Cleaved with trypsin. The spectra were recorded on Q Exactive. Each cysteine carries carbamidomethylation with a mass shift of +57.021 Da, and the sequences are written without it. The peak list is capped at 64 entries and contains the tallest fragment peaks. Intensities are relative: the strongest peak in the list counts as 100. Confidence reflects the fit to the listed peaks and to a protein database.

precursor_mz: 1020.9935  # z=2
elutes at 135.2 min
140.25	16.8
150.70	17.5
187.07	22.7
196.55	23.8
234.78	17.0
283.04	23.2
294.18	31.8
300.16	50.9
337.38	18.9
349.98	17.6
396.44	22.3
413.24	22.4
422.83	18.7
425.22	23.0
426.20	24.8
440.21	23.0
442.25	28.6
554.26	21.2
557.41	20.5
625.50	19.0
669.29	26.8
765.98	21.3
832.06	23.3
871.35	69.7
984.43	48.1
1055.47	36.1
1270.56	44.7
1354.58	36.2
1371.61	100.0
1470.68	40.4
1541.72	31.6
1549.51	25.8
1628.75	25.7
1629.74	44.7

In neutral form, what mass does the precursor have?
The m/z less the proton mass (1.00728), all multiplied by 2, is 2039.972 Da.

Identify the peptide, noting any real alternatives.
GELLSAVTNTALSDDEMFK
Probability correct: 99%

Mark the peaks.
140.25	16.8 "unknown"
150.70	17.5 "unknown"
187.07	22.7 "b2"
196.55	23.8 "unknown"
234.78	17.0 "unknown"
283.04	23.2 "unknown"
294.18	31.8 "y2"
300.16	50.9 "b3"
337.38	18.9 "unknown"
349.98	17.6 "unknown"
396.44	22.3 "unknown"
413.24	22.4 "b4"
422.83	18.7 "unknown"
425.22	23.0 "y3"
426.20	24.8 "unknown"
440.21	23.0 "unknown"
442.25	28.6 "unknown"
554.26	21.2 "y4"
557.41	20.5 "unknown"
625.50	19.0 "unknown"
669.29	26.8 "y5"
765.98	21.3 "unknown"
832.06	23.3 "unknown"
871.35	69.7 "y7"
984.43	48.1 "y8"
1055.47	36.1 "y9"
1270.56	44.7 "y11"
1354.58	36.2 "y12-17"
1371.61	100.0 "y12"
1470.68	40.4 "y13"
1541.72	31.6 "y14"
1549.51	25.8 "unknown"
1628.75	25.7 "y15"
1629.74	44.7 "y15+i"

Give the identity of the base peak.
The peak at m/z 1371.61 belongs to y12, i.e. the last 12 residues (TNTALSDDEMFK), charge 1+.

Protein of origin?
Ribosome binding protein 1b (LOC115581698, A0A671V3Q8), residues 223 to 241.

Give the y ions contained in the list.
y2, y3, y4, y5, y7, y8, y9, y11, y12, y13, y14 and y15.